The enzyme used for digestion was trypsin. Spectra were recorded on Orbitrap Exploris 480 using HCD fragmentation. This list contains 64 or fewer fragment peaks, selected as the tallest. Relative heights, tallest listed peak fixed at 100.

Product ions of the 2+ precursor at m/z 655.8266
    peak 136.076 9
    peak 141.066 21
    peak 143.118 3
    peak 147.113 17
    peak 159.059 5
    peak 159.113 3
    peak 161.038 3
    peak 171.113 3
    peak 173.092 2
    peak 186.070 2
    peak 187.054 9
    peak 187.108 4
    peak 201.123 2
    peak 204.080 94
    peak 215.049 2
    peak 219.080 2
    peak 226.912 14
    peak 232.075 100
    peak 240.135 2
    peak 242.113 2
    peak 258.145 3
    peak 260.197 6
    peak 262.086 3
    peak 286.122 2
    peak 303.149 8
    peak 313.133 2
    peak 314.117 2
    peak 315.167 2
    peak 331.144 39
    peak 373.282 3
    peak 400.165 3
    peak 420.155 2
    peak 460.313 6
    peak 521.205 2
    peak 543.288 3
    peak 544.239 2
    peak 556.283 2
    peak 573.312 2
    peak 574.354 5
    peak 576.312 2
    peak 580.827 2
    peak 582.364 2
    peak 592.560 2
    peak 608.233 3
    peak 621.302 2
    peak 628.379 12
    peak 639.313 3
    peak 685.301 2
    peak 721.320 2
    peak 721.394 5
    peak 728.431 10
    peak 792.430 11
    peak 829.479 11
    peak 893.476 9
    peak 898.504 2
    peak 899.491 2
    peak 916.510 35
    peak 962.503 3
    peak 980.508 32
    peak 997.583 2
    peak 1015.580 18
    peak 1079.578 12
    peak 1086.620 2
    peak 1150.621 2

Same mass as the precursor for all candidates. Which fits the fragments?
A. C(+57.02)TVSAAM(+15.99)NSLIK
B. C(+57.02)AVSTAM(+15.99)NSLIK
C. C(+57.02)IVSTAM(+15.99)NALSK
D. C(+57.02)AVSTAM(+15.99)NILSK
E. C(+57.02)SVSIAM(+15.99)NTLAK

B, sequence C(+57.02)AVSTAM(+15.99)NSLIK.

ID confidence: near certain
Explained peaks:
143.118: internal AV-CO
147.113: y1
159.113: internal VS-CO
171.113: internal AV
173.092: internal TA
187.108: internal VS
201.123: internal SL
204.080: a2
219.080: internal AM(+15.99)
232.075: b2
240.135: internal AVS-H2O
258.145: internal AVS
260.197: y2
262.086: internal M(+15.99)N
303.149: a3
313.133: b3-H2O
315.167: internal NSL
331.144: b3
373.282: y3
400.165: b4-H2O
420.155: internal AM(+15.99)NS
460.313: y4
574.354: y5
721.394: y6
728.431: y7-CH4SO
792.430: y7
829.479: y8-CH4SO
893.476: y8
916.510: y9-CH4SO
962.503: y9-H2O
980.508: y9
1015.580: y10-CH4SO
1079.578: y10
1086.620: y11-CH4SO
1150.621: y11